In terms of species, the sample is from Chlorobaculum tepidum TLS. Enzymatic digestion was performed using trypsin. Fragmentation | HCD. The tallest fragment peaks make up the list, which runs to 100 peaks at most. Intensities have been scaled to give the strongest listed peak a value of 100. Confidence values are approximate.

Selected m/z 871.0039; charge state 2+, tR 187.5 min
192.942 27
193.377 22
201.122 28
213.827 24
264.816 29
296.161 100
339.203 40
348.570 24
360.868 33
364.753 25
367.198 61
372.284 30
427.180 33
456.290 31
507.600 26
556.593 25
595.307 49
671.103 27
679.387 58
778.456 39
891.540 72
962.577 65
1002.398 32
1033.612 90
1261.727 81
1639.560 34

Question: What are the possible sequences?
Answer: [Gln->pyro-Glu]-QIAALDIAALVAGTKFR [very strong]

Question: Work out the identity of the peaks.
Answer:
- 296.161: b3
- 339.203: a4
- 367.198: b4
- 595.307: b6
- 679.387: y6
- 778.456: y7
- 891.540: y8
- 962.577: y9
- 1033.612: y10
- 1261.727: y12

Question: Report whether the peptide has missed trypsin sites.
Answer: 1; cleavage was missed after K15.

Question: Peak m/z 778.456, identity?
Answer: The peak at m/z 778.456 is assigned to y7, which represents the last 7 residues (VAGTKFR), charge 1+.

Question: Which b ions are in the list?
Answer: b3, b4 and b6.